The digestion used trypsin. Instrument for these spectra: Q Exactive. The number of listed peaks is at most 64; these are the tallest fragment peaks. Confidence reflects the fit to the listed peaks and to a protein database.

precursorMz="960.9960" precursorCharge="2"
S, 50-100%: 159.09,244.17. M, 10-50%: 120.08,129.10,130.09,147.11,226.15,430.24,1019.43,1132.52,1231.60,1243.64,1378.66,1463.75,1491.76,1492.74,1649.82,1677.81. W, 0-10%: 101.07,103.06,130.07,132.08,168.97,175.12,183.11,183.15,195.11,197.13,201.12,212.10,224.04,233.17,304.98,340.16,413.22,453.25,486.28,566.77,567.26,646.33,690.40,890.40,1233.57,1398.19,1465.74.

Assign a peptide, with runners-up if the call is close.
RINFDEDELVFIWPK
Probability correct: 0.99

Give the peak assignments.
Imm-F 120.08
y1-H2O+ 129.10
y1-NH3+ 130.09
y1+ 147.11
Imm-W 159.09
y2-H2O+ 226.15
y2+ 244.17
y3-NH3+ 413.22
y3+ 430.24
b9++ 566.77
b5+ 646.33
y5+ 690.40
b7+ 890.40
b8+ 1019.43
b9+ 1132.52
b10+ 1231.60
b11+ 1378.66
a12+ 1463.75
b12+ 1491.76
b13+ 1677.81

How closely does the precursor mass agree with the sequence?
Expected m/z 960.9964; deviation -0.4 ppm.

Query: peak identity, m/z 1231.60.
The peak at m/z 1231.60 is b10+: the first 10 residues (RINFDEDELV), charge 1+.

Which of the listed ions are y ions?
y1, y2, y3 and y5.